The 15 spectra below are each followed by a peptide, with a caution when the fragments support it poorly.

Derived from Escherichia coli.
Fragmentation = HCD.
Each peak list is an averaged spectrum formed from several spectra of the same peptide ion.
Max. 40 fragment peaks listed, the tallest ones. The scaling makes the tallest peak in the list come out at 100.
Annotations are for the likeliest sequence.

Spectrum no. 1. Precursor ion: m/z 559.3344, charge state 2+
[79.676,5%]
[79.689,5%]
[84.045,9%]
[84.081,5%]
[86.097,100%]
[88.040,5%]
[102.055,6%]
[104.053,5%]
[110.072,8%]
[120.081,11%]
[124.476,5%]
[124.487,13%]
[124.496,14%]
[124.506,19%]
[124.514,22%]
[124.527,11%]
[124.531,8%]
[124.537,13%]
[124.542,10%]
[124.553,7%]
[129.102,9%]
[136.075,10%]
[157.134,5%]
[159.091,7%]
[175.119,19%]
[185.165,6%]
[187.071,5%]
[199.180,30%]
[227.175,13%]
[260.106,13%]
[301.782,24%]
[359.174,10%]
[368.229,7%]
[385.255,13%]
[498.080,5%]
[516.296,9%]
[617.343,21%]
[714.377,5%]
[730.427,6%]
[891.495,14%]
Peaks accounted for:
- y8, 891.495
- b2 +LL, 227.175
- y1-H2O, 129.102
- a2, 199.180
- imm Q-NH3, 84.045
- imm K-NH3, 84.081
- imm L/I, 86.097
- imm D, 88.040
- imm F, 120.081
Sequence: LLAQADFLVK [low]

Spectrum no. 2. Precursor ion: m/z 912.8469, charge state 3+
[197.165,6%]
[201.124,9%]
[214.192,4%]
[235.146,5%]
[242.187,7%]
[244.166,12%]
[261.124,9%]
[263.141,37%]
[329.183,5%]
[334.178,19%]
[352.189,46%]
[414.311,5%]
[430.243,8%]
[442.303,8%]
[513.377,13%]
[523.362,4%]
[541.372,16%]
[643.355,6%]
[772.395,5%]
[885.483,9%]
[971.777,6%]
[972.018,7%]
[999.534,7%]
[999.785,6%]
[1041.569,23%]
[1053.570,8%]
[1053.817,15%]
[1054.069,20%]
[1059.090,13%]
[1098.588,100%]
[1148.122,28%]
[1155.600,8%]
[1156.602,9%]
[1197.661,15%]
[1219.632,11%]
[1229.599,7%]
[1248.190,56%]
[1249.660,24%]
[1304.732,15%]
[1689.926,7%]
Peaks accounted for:
- y4, 430.243
- y6 +NV, 643.355
- y7 +E, 772.395
- y8 +L, 885.483
- y10 +GV, 1041.569
- y11 +D, 1156.602
- y21^2+, 1098.588
- y22^2+ +V, 1148.122
- y23^2+ +V, 1197.661
- y24^2+ +T, 1248.190
- y25^2+ +I, 1304.732
- b2 +KI, 242.187
- b4 +TV, 442.303
- b5 +V, 541.372
- b5-H2O, 523.362
- a2, 214.192
- a4, 414.311
- a5, 513.377
- TV internal, 201.124
Sequence: KITVVPILRAGLGMMDGVLENVPSAR [high]
Molecular formula: C120H210N34O34S2; Order taken from the database: P6-M15, G17-V18, N21-V22, P23-R26

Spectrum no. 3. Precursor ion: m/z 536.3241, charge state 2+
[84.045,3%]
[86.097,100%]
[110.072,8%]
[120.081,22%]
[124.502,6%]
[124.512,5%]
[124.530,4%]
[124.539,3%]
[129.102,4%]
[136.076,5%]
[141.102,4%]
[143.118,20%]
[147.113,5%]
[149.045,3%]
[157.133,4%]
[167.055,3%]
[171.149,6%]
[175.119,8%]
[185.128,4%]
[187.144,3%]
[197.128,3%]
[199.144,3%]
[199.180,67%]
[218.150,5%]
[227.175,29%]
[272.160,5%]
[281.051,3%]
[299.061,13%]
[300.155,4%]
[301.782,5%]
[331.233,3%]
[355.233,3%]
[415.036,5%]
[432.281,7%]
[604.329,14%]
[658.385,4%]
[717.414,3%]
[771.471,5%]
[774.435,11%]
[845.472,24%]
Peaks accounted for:
- y1 +K, 147.113
- y2 +A, 218.150
- y3 +L, 331.233
- y4 +T, 432.281
- y6 +GD, 604.329
- y7 +I, 717.414
- y8 +G, 774.435
- y9 +A, 845.472
- b2 +LL, 227.175
- b4 +AG, 355.233
- y1-H2O, 129.102
- a2, 199.180
- LA-CO internal, 157.133
- LA internal, 185.128
- imm L/I, 86.097
Sequence: LLAGIGDTLAK [very high]
Molecular formula: C48H86N12O15; Order taken from the database: G6-D7

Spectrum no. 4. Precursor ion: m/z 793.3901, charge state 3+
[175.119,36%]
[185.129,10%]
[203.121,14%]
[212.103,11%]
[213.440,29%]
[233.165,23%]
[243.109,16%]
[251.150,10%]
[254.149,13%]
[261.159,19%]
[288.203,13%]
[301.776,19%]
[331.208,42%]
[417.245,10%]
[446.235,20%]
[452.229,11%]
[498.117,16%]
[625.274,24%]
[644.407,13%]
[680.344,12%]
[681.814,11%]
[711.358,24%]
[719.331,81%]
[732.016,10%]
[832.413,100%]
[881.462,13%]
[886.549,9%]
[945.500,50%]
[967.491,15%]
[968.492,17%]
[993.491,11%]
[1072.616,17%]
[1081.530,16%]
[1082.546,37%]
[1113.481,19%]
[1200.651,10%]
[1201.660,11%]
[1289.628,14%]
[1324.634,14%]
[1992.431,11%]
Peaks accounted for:
- y1 +R, 175.119
- y3 +VG, 331.208
- y4 +D, 446.235
- y7 +GTD, 719.331
- y8 +L, 832.413
- y9 +L, 945.500
- y21^3+, 732.016
- b2 +LA, 185.129
- HL internal, 251.150
- PPAW internal, 452.229
Sequence: LAPPAWQEGGSMAHLLGTDDVGR [high]
Molecular formula: C103H160N30O33S; Order taken from the database: L1-A2, P3-H14, G17-D19, V21-G22

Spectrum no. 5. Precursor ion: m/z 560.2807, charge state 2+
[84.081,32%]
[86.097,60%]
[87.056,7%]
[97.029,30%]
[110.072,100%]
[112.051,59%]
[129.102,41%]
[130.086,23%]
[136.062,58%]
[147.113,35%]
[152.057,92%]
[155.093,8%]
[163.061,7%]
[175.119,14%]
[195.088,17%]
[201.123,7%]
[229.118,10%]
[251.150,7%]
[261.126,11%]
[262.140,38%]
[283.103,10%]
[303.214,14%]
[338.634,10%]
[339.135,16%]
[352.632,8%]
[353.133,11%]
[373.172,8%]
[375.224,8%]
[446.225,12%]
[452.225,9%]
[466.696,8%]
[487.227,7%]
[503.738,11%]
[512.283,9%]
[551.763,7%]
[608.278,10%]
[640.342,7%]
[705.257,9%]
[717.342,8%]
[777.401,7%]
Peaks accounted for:
- y1 +K, 147.113
- y2 +D, 262.140
- y3 +I, 375.224
- y4 +H, 512.283
- y5 +Q, 640.342
- y6 +H, 777.401
- y7^2+ +N, 446.225
- y8^2+ +D, 503.738
- b2 +LD, 229.118
- b5 +NHQ, 608.278
- b6^2+ +H, 373.172
- b8^2+ +ID, 487.227
- y1-H2O, 129.102
- y1-NH3, 130.086
- a2, 201.123
- precursor-NH3^2+, 551.763
- HI internal, 251.150
- imm K-NH3, 84.081
- imm L/I, 86.097
- imm N, 87.056
- imm H, 110.072
Sequence: LDNHQHIDK [very high]
Molecular formula: C47H74N16O16; Order taken from the database: none

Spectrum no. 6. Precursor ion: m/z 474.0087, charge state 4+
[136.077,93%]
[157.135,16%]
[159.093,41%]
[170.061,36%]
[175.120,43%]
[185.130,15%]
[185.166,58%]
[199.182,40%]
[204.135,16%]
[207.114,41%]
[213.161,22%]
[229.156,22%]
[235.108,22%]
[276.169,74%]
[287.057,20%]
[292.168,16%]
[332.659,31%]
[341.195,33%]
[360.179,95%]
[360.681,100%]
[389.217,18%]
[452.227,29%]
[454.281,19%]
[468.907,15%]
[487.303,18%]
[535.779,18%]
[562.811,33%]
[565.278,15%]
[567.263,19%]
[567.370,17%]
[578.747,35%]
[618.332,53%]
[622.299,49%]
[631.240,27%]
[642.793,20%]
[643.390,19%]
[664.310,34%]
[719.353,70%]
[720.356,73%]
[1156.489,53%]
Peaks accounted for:
- y2 +GK, 204.135
- y3 +H, 341.195
- y4 +I, 454.281
- y5 +L, 567.370
- b8^2+, 535.779
- imm W, 159.093
Sequence: KKHWIDFDAGQLIHGK [high]
Molecular formula: C88H133N25O22; Order taken from the database: K1-D8, A9-Q11, G15-K16

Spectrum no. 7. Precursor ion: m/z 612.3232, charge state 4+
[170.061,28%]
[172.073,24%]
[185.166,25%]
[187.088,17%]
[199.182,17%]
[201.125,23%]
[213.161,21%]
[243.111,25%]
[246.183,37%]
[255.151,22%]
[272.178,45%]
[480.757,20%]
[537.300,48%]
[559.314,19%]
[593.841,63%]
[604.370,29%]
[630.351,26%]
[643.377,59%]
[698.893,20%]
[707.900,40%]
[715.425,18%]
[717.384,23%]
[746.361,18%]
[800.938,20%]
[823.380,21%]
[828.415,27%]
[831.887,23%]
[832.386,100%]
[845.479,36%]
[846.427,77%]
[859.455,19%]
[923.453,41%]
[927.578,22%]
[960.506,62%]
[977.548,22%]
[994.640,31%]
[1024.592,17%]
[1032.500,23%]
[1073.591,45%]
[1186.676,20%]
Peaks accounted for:
- y2 +VK, 246.183
- y8, 845.479
- y9 +D, 960.506
- y9^2+, 480.757
- y10 +L, 1073.591
- y10^2+, 537.300
- y11 +L, 1186.676
- y11^2+, 593.841
- y12^2+ +V, 643.377
- y13^2+ +E, 707.900
- y14^2+ +W, 800.938
- b5, 559.314
- b6 +A, 630.351
- b7 +S, 717.384
- b8 +E, 846.427
- b9 +W, 1032.500
- y13-H2O^2+, 698.893
- b8-H2O, 828.415
- VL-CO internal, 185.166
- VL internal, 213.161
Sequence: KLTTDASEWEVLLDGEKVGEVK [very high]
Molecular formula: C108H176N26O38; Order taken from the database: K1-D5, G15-E20, V21-K22

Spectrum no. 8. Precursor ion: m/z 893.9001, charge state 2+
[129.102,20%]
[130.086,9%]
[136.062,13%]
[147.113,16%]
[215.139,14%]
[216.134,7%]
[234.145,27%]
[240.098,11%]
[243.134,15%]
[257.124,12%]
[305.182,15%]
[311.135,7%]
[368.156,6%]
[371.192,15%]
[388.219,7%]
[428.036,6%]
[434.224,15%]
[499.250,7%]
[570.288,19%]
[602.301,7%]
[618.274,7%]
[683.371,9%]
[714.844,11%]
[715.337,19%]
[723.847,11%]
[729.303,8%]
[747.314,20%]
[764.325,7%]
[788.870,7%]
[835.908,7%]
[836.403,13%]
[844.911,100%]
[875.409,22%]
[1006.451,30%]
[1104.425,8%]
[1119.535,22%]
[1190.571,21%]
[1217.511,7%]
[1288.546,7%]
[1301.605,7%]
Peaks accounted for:
- y1 +K, 147.113
- y2 +S, 234.145
- y3 +A, 305.182
- y4 +E, 434.224
- y9, 1104.425
- y10 +L, 1217.511
- y11 +A, 1288.546
- b2 +LE, 243.134
- b3 +Q, 371.192
- b4 +Q, 499.250
- b5 +A, 570.288
- b6 +L, 683.371
- y1-H2O, 129.102
- y1-NH3, 130.086
- y2-H2O, 216.134
- y6-H3PO4, 618.274
- y7-H3PO4, 747.314
- y8-H3PO4, 875.409
- y9-H3PO4, 1006.451
- y10-H3PO4, 1119.535
- y11-H3PO4, 1190.571
- y13-H3PO4^2+, 723.847
- y13-NH3^2+, 764.325
- a2, 215.139
- precursor-H3PO4^2+, 844.911
- QQ internal, 257.124
Sequence: LEQQALMKES(ph)DEASK [very high]
Molecular formula: C70H120N19O31PS; Order taken from the database: L1-E2, M7-D11

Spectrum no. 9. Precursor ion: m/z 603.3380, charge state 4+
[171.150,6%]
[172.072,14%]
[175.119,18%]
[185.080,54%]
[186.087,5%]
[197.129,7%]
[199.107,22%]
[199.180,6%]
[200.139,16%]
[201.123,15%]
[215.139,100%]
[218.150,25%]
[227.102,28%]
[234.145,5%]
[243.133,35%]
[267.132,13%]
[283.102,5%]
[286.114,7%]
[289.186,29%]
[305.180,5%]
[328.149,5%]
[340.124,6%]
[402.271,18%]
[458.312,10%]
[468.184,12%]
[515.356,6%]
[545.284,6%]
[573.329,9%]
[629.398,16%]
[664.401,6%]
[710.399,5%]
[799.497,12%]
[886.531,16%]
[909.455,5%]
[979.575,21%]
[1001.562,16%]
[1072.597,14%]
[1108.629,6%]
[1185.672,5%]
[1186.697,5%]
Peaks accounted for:
- y2 +AK, 218.150
- y3 +A, 289.186
- y4 +I, 402.271
- y5 +I, 515.356
- y6 +N, 629.398
- y8 +GL, 799.497
- y9 +S, 886.531
- y10 +D, 1001.562
- y11 +A, 1072.597
- y12 +L, 1185.672
- b2 +LE, 243.133
- y2-H2O, 200.139
- y2-NH3, 201.123
- a2, 215.139
- GN internal, 172.072
- NA internal, 186.087
- GNN internal, 286.114
Sequence: LEGNNAELGAKKLADSGLNIIAAK [high]
Molecular formula: C104H180N30O35; Order taken from the database: L1-E2, G3-K12, G17-L18, A23-K24

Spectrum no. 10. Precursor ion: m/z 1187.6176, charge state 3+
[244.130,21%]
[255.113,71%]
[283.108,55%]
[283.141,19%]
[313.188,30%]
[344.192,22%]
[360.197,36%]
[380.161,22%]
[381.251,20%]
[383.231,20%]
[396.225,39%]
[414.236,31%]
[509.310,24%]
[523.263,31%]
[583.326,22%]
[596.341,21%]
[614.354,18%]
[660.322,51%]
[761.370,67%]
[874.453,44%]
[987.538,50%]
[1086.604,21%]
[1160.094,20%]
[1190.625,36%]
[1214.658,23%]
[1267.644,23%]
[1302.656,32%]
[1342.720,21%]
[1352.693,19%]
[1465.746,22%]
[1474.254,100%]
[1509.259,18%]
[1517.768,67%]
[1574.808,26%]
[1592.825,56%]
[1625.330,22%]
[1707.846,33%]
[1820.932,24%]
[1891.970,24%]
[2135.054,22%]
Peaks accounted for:
- y3 +GQR, 360.197
- y4 +Y, 523.263
- y5 +H, 660.322
- y6 +T, 761.370
- y7 +L, 874.453
- y8 +L, 987.538
- y9 +V, 1086.604
- y10 +Q, 1214.658
- y11 +Q, 1342.720
- y13 +SY, 1592.825
- y14 +D, 1707.846
- y15 +L, 1820.932
- y16 +A, 1891.970
- y18 +NE, 2135.054
- y20^2+ +AL, 1160.094
- y23^2+ +AVD, 1302.656
- y26^2+ +PFV, 1474.254
- y27^2+ +S, 1517.768
- b3 +LAQ, 313.188
- b4 +T, 414.236
- b6 +LS, 614.354
- y13-H2O, 1574.808
- y26-NH3^2+, 1465.746
- y27-NH3^2+, 1509.259
- b4-H2O, 396.225
- b5-H2O, 509.310
- b6-H2O, 596.341
- PFV internal, 344.192
Sequence: LAQTLSPFVAVDALNEALDSYQQVLLTHYGQR [very high]
Molecular formula: C160H250N42O50; Order taken from the database: L1-Q3, P7-V9, A10-D12, A13-L14, N15-E16, S20-Y21, G30-R32

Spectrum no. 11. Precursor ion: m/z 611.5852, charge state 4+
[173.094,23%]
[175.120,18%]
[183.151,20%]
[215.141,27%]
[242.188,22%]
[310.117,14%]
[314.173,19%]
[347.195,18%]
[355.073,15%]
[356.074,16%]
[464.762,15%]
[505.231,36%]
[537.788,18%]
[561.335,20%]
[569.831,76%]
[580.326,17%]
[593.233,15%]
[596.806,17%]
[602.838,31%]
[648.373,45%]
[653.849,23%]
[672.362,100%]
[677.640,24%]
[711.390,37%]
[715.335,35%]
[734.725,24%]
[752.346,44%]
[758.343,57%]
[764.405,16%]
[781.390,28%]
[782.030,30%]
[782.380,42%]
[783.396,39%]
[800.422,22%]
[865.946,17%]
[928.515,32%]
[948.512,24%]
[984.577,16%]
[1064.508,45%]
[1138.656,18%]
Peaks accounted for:
- y3 +AEK, 347.195
- y6 +PVE, 672.362
- y7 +Q, 800.422
- y8 +K, 928.515
- y8^2+, 464.762
- y10 +PL, 1138.656
- y10^2+, 569.831
- y13^2+ +PAD, 711.390
- y16^2+ +GHD, 865.946
- y21^3+, 734.725
- b2 +LK, 242.188
- y7-NH3, 783.396
- TL internal, 215.141
- GHD internal, 310.117
Sequence: LKGSTLLGHDPADPLKQPVEAEK [high]
Molecular formula: C108H179N29O35; Order taken from the database: L1-K2, G3-L7, G8-D10, P11-D13, P14-L15, P18-E20, A21-K23

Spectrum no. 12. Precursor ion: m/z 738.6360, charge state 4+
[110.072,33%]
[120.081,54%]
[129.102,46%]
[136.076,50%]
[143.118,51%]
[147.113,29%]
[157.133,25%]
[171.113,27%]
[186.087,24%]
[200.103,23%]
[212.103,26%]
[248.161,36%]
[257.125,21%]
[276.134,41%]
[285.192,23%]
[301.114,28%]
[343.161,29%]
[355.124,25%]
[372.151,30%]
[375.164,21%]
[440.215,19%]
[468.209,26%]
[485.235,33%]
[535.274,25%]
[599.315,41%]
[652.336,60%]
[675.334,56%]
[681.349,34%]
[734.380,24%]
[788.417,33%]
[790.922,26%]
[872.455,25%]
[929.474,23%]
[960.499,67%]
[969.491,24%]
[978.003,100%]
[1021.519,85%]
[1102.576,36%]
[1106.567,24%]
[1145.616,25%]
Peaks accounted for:
- y1 +K, 147.113
- y2 +T, 248.161
- y5 +SAE, 535.274
- y9, 960.499
- y11 +GK, 1145.616
- y14^2+ +NAH, 734.380
- y15^2+ +I, 790.922
- y16^2+ +Y, 872.455
- y17^2+ +N, 929.474
- y18^2+ +P, 978.003
- y18^3+, 652.336
- y19^2+ +S, 1021.519
- y19^3+, 681.349
- y21^2+ +GI, 1106.567
- b3 +LDN, 343.161
- b5 +AA, 485.235
- y1-H2O, 129.102
- y18-NH3^2+, 969.491
- b5-NH3, 468.209
- GI-CO internal, 143.118
- GI internal, 171.113
- NA internal, 186.087
- AAG internal, 200.103
- PN internal, 212.103
- NAA internal, 257.125
- DNA internal, 301.114
- DNAA internal, 372.151
- PNY internal, 375.164
- imm H, 110.072
- imm Y, 136.076
Sequence: LDNAALAAGISPNYINAHGKPQSISAETK [very high]
Molecular formula: C128H207N37O43; Order taken from the database: L1-N3, L6-A8, G9-I10, N16-H18, G19-K20, P21-I24, S25-E27

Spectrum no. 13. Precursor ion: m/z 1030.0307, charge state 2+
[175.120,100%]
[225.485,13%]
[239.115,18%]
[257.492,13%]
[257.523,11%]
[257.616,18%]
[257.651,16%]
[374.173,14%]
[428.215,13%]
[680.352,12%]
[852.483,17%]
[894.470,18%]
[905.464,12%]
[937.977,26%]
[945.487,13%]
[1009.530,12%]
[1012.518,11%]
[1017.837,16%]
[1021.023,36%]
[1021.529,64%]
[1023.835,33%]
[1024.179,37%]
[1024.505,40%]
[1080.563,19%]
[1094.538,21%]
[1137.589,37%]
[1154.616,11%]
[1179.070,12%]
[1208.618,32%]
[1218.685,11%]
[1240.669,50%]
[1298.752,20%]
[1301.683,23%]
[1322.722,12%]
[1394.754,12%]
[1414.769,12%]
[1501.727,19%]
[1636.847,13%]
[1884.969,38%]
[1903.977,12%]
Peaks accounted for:
- y1 +R, 175.120
- y11, 1154.616
- b9, 905.464
- b19, 1884.969
- y6-NH3, 680.352
- y10-NH3, 1080.563
- y11-NH3, 1137.589
- y12-NH3, 1208.618
- b10-NH3, 945.487
- precursor-H2O^2+, 1021.023
- precursor-NH3^2+, 1021.529
Sequence: LGYGAMQLAGPGVFGPPRDR [low]

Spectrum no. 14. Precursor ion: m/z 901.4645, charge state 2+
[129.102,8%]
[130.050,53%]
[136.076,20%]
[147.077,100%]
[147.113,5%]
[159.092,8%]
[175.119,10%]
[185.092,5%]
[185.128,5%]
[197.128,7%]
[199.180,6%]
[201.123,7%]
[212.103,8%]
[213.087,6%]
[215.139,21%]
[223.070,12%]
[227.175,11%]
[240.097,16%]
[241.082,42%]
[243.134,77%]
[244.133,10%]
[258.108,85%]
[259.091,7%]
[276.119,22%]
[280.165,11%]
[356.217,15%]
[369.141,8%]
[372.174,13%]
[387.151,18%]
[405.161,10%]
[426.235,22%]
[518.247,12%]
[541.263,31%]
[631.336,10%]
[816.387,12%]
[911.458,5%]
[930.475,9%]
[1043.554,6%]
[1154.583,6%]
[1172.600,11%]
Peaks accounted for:
- y1 +Q, 147.077
- y2 +E, 276.119
- y3 +E, 405.161
- y4 +L, 518.247
- y5 +L, 631.336
- b2 +LE, 243.134
- b3 +L, 356.217
- b9, 1043.554
- y1-NH3, 130.050
- y2-H2O, 258.108
- y2-NH3, 259.091
- y3-H2O, 387.151
- b11-NH3, 1154.583
- a2, 215.139
- PS internal, 185.092
- AL internal, 185.128
- LL-CO internal, 199.180
- SL internal, 201.123
- LL internal, 227.175
- LEE internal, 372.174
- PSLQ internal, 426.235
- PSLQD internal, 541.263
- b2 13C, 244.133
Sequence: LELPSLQDFGALLEEQ [very high]
Molecular formula: C81H128N18O28; Order taken from the database: L1-E2, P4-F9, G10-A11

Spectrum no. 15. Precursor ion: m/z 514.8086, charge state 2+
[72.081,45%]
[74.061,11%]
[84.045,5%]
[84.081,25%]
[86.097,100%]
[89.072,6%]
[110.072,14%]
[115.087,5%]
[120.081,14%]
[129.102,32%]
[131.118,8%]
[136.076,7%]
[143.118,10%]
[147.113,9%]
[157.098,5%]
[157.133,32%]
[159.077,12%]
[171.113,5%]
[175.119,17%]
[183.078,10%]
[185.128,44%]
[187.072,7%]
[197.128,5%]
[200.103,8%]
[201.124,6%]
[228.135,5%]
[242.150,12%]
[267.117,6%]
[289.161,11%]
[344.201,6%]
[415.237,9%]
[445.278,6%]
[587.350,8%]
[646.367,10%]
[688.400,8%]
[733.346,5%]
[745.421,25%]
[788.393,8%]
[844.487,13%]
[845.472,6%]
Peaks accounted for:
- y1 +K, 147.113
- y4 +GQI, 445.278
- y6 +AA, 587.350
- y7 +T, 688.400
- y8 +G, 745.421
- y9 +V, 844.487
- b2 +LA, 185.128
- y1-H2O, 129.102
- a2, 157.133
- AV-CO internal, 143.118
- VG internal, 157.098
- GT internal, 159.077
- AV internal, 171.113
- AAG internal, 200.103
- AVG internal, 228.135
- QI internal, 242.150
- imm V, 72.081
- imm T, 74.061
- imm Q-NH3, 84.045
- imm K-NH3, 84.081
- imm L/I, 86.097
Sequence: LAVGTAAGQIK [very high]
Molecular formula: C45H81N13O14; Order taken from the database: L1-A2, G8-I10